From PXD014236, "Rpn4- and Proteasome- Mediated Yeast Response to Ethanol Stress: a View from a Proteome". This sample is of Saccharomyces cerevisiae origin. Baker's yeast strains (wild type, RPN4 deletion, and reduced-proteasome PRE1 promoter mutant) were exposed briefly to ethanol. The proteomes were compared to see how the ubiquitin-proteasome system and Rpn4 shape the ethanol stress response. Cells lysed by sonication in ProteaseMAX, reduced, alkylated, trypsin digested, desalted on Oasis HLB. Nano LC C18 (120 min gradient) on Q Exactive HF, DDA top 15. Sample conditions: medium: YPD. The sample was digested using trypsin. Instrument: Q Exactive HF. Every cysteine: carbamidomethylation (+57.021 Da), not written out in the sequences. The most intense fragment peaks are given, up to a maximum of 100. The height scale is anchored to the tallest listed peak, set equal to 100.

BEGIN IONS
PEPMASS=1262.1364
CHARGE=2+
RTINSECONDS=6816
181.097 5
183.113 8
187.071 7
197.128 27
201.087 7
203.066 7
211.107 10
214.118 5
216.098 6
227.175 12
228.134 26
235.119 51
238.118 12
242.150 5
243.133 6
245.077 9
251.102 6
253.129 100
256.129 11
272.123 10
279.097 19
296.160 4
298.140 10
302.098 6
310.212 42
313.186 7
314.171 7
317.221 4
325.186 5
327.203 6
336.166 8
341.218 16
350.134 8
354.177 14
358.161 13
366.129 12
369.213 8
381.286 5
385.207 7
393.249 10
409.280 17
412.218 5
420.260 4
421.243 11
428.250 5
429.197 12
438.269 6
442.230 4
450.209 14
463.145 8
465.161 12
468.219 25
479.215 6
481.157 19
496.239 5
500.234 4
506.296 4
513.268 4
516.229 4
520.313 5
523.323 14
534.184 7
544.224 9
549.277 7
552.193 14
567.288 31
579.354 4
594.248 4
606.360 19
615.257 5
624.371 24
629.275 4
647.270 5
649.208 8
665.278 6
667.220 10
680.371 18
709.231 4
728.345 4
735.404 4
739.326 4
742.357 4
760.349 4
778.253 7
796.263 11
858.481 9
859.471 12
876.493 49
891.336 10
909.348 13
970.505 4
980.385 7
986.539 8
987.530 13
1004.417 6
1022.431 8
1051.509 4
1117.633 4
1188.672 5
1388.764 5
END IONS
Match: LISDYDADELAEALQPVIVNTPH (confident, 99%)
Formula: C112H175N27O39
Calculated monoisotopic mass: 2522.2540 Da
Error: +1.7 ppm
Bonds covered: 11 of 22
Taxon: Saccharomyces cerevisiae
Observed mass: 2522.258 Da
Ions assigned:
ion	m/z
y2 +PH	253.129
y3 +T	354.177
y4 +N	468.219
y5 +V	567.288
y6 +I	680.371
y8 +PV	876.493
y10 +LQ	1117.633
y11 +A	1188.672
y13 +AE	1388.764
b2 +LI	227.175
b9	1022.431
y2-H2O	235.119
y3-H2O	336.166
y4-H2O	450.209
y5-H2O	549.277
y8-H2O	858.481
y8-NH3	859.471
y9-H2O	986.539
y9-NH3	987.530
b7-H2O	760.349
b9-H2O	1004.417
internal AEA	272.123
internal ELA-H2O	296.160
internal DAD	302.098
internal PVI	310.212
internal ALQ	313.186
internal ELA	314.171
internal QPV	325.186
internal IVN	327.203
internal YDA	350.134
internal DEL	358.161
internal SDY	366.129
internal LAEA	385.207
internal PVIV	409.280
internal VNTP	412.218
internal IVNT	428.250
internal ADEL	429.197
internal LQPV	438.269
internal EALQ	442.230
internal DYDA	465.161
internal ISDY	479.215
internal SDYD	481.157
internal PVIVN	523.323
internal PVIVNT	624.371